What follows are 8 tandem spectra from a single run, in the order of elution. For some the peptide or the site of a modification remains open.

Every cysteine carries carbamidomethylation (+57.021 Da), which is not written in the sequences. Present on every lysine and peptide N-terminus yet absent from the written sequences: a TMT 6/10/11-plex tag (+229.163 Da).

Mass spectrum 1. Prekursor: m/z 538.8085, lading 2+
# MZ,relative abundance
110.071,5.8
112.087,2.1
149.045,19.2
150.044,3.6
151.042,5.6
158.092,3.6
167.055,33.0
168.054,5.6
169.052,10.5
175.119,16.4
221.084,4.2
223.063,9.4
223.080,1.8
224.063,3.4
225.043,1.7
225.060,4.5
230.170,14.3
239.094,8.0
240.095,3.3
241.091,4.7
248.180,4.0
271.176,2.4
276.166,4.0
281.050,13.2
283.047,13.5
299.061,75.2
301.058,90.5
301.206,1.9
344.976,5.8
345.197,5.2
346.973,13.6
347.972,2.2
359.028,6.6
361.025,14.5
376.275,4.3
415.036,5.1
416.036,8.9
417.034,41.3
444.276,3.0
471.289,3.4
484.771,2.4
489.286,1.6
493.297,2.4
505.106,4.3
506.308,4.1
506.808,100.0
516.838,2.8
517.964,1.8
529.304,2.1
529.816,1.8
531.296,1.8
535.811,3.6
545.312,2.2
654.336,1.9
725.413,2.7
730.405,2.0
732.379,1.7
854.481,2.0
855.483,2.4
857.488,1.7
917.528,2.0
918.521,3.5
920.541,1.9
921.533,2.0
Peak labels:
immonium R-NH3	112.087
y1-NH3	158.092
y1	175.119
tag ion	230.170
y2-NH3	271.176
a3	444.276
prec-CH4SO^2	506.808
b6-CH4SO	725.413
Plausible peptides:
1. GANM(+15.99)GILR (0.60)

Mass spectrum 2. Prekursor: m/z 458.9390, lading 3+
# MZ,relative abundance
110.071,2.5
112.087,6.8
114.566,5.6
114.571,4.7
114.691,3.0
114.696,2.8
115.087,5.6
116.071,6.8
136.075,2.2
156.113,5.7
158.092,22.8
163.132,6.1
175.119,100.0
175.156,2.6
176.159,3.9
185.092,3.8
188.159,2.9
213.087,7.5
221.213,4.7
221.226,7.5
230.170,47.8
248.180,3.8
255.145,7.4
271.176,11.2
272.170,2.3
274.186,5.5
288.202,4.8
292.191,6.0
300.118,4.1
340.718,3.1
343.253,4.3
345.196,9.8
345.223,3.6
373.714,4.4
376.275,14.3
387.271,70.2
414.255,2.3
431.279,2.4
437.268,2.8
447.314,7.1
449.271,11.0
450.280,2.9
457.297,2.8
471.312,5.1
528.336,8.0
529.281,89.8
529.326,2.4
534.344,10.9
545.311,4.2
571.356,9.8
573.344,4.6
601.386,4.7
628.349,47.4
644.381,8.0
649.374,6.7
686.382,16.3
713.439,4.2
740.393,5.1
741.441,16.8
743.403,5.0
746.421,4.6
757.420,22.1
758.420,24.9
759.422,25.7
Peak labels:
tag ion	230.170
b1	343.253
y5^2	373.714
y1	376.275
y2	447.314
b2	471.312
b3	528.336
y3	534.344
y4	649.374
y5	746.421
Plausible peptides:
1. LQGTPDSAK (0.90)
Modifications: only the fixed ones
Elemental formula: C54[13C]8H105N13[15N]2O19
Precursor mass error: +2.3 ppm
Explained intensity: 15%

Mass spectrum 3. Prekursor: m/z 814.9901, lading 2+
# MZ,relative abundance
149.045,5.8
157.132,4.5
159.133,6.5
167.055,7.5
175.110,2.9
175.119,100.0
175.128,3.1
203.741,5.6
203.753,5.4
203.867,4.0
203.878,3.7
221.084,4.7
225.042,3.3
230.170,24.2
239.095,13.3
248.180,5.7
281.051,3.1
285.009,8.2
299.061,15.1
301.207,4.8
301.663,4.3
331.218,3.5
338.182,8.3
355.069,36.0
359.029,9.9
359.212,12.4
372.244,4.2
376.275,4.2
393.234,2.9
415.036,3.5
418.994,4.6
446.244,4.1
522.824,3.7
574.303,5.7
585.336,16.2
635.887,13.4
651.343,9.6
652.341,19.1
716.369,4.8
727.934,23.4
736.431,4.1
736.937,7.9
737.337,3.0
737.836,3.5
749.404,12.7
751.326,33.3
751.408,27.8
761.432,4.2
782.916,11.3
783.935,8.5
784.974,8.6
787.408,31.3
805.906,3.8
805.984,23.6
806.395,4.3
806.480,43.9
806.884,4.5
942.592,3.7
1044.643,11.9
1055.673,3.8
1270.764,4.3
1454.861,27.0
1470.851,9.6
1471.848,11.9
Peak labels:
y1	175.119
tag ion	230.170
a1	331.218
b1	359.212
b2	446.244
b5^2	522.824
b3	574.303
y5	585.336
y9^2	635.887
b9^2	727.934
prec-H2O^2	805.984
prec-NH3^2	806.480
y6	942.592
b5	1044.643
y7	1055.673
y9	1270.764
b9	1454.861
Plausible peptides:
1. ESQLKPVVDR (0.99)
Modifications: only the fixed ones
Elemental formula: C66[13C]8H127N17[15N]2O21
Precursor mass error: -0.4 ppm
Explained intensity: 44%

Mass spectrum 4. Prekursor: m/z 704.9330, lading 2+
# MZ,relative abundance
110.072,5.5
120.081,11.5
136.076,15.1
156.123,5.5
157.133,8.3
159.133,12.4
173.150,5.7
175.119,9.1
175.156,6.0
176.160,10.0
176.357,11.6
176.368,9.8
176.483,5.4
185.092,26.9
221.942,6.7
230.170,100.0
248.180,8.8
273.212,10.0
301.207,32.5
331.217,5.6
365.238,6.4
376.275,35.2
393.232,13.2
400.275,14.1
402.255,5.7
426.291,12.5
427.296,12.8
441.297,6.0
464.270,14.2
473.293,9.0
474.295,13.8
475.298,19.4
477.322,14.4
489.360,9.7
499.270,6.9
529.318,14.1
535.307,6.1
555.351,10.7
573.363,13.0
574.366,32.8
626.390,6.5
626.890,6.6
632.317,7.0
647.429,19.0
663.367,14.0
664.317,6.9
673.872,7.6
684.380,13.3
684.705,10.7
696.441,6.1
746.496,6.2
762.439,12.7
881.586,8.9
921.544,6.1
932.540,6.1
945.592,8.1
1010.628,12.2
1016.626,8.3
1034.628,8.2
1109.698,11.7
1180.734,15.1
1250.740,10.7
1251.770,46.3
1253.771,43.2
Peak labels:
immonium Y	136.076
tag ion	230.170
a1	365.238
y1	376.275
b1	393.232
b2	464.270
y2	477.322
b3	535.307
y4	647.429
b4	663.367
y5	746.496
b5	762.439
b7	932.540
y7	945.592
y8	1016.626
Plausible peptides:
1. YAAQVGITK (0.99)
Modifications: only the fixed ones
Elemental formula: C59[13C]8H111N13[15N]2O17
Precursor mass error: +1.6 ppm
Explained intensity: 32%

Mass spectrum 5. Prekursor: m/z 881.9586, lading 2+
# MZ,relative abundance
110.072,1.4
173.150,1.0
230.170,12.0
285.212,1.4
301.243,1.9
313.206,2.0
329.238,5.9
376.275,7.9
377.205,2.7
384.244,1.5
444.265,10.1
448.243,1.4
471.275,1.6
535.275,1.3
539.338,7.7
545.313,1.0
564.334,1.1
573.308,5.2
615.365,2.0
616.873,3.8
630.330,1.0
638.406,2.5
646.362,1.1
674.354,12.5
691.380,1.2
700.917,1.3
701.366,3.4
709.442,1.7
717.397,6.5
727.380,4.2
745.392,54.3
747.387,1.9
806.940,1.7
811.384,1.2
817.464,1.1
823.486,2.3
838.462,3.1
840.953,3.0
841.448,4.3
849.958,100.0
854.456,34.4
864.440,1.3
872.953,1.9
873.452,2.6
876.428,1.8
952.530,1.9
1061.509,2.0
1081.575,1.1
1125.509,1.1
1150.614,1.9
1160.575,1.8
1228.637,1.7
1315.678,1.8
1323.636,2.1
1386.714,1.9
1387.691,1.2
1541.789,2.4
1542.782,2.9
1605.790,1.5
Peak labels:
tag ion	230.170
y1	376.275
b1	377.205
b2-CH4SO	384.244
b2	448.243
b3-CH4SO	471.275
b3	535.275
y2	539.338
y3	638.406
y4	709.442
b5-CH4SO	747.387
b5	811.384
y5	823.486
prec-CH4SO^2	849.958
prec-H2O^2	872.953
prec-NH3^2	873.452
b6-CH4SO	876.428
y6	952.530
b8-CH4SO	1061.509
y7	1081.575
b8	1125.509
b9-CH4SO	1160.575
y8	1228.637
y9	1315.678
b10-CH4SO	1323.636
y10	1386.714
Plausible peptides:
1. M(+15.99)ASFEENAVYK (0.90)
Modifications: oxidation on M1
Elemental formula: C73[13C]8H125N15[15N]2O24S
Precursor mass error: +0.8 ppm
Explained intensity: 48%

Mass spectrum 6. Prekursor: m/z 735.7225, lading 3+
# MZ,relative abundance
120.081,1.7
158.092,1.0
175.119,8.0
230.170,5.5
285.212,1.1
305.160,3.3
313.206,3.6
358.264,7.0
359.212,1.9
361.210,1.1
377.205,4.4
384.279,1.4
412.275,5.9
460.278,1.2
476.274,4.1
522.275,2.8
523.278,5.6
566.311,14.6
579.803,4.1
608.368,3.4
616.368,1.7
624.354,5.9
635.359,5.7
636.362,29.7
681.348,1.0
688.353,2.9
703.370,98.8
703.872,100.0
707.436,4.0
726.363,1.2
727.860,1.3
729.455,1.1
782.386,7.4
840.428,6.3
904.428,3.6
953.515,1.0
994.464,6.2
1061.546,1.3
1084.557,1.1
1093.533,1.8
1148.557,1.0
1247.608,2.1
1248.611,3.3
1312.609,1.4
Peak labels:
y1-NH3	158.092
y1	175.119
tag ion	230.170
y10-H2O^2	522.275
y11^2	579.803
b3	616.368
b4	729.455
y10	1061.546
Plausible peptides:
1. CLIIGTCPPGPLGEAQHR (0.90)
Modifications: only the fixed ones
Elemental formula: C92[13C]4H158N27[15N]O27S2
Precursor mass error: +2.7 ppm
Explained intensity: 7%

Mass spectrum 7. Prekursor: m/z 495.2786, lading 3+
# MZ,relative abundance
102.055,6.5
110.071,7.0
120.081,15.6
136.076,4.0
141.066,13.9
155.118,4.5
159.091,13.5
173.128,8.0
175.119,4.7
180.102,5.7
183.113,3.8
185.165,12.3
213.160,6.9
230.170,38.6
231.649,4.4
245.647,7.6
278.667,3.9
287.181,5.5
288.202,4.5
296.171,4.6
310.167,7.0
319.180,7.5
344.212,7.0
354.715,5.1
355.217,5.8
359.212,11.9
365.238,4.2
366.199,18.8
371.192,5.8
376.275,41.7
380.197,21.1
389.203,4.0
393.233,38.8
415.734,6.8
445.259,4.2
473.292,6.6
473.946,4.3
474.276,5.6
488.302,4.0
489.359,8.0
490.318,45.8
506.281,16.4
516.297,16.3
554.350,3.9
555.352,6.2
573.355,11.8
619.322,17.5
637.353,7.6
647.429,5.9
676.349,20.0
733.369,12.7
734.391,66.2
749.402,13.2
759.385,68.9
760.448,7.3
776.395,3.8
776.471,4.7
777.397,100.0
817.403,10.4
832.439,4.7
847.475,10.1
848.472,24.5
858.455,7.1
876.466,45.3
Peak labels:
immonium E	102.055
immonium F	120.081
tag ion	230.170
y3-CH4SO^2	287.181
y3^2	319.180
b1	359.212
y1	376.275
y2-NH3	473.292
prec-CH4SO^3	473.946
prec-CH4SO^3 M+1	474.276
y2	490.318
b2	506.281
y3-CH4SO	573.355
y3	637.353
b4	734.391
b5	847.475
Plausible peptides:
1. EFLDIM(+15.99)NK (0.99)
Modifications: oxidation on M6
Elemental formula: C61[13C]8H112N12[15N]2O19S
Precursor mass error: -1.2 ppm
Explained intensity: 33%

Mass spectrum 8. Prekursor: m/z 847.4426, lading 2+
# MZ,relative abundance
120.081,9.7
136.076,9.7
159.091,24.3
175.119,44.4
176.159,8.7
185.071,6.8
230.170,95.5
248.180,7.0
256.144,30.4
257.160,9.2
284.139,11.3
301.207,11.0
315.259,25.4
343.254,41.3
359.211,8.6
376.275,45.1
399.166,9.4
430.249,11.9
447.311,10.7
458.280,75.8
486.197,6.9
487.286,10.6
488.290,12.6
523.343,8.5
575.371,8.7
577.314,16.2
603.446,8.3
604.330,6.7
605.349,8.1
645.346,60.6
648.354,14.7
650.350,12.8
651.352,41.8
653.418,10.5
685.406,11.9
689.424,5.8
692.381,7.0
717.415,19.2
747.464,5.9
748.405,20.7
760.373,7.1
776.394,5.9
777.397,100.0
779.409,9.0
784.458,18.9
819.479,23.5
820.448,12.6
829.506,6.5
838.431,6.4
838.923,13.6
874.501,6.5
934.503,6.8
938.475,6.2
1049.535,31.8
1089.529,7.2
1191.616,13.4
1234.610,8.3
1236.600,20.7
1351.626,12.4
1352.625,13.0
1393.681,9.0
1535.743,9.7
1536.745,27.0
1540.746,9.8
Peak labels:
immonium F	120.081
immonium W	159.091
y1	175.119
tag ion	230.170
y2-NH3	257.160
a1	315.259
b1	343.254
b2	458.280
b3	605.349
y6	645.346
b4	692.381
y7	760.373
prec-H2O^2	838.431
prec-NH3^2	838.923
b6	934.503
b7	1049.535
y10	1089.529
b10	1234.610
y11	1236.600
y12	1351.626
y12 M+1	1352.625
Plausible peptides:
1. IDFSLEDAGGWVR (0.99)
Modifications: only the fixed ones
Elemental formula: C74[13C]4H117N18[15N]O23
Precursor mass error: +1.9 ppm
Explained intensity: 45%

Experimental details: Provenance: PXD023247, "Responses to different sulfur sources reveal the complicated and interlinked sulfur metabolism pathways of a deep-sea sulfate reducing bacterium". The analysed material came from Oceanidesulfovibrio marinus. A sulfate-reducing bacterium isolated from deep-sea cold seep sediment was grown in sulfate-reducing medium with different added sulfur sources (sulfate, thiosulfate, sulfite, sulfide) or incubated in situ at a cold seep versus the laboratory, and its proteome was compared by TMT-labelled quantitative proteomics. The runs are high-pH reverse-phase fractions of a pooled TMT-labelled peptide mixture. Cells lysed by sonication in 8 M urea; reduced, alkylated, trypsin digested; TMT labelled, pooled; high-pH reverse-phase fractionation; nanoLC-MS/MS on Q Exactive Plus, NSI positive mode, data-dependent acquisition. Conditions of this sample: run type: fraction series; strain: CS1; material: cells. Digestion was done with trypsin. Acquired on Q Exactive Plus with HCD.